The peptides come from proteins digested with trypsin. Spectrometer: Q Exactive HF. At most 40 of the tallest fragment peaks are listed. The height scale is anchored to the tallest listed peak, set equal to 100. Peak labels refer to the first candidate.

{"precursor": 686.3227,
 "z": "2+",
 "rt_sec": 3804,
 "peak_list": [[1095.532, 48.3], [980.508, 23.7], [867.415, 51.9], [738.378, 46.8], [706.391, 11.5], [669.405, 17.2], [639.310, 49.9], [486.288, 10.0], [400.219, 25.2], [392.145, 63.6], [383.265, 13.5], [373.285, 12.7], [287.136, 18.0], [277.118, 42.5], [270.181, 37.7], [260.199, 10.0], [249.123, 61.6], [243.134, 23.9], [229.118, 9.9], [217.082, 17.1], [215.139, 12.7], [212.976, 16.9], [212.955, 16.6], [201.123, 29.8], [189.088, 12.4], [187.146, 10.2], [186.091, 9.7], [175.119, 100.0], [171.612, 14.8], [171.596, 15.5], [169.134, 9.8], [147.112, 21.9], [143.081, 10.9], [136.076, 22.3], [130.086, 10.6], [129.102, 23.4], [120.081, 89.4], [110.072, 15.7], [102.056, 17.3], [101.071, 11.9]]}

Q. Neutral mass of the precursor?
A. Result 1370.631 Da; calc: (m/z − 1.00728) × 2.

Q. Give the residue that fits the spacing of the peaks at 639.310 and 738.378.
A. Gap 99.068: valine (V), residue mass 99.068.

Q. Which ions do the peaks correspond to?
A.
  175.119 y1
  639.310 y5
  738.378 y6
  867.415 y7
  980.508 y8
  1095.532 y9
  277.118 b2
  392.145 b3
  287.136 y2-17
  249.123 a2
  189.088 internal-ST
  201.123 internal-DL-28
  215.139 internal-LE-28
  229.118 internal-DL
  243.134 internal-LE
  102.056 immonium E
  120.081 immonium F

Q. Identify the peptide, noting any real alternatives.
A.
* FEDLEVSTFER [near certain]

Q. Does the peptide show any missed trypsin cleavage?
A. None present.

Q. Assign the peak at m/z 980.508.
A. Ion y8 is the peak at m/z 980.508: the last 8 residues (LEVSTFER), charge 1+.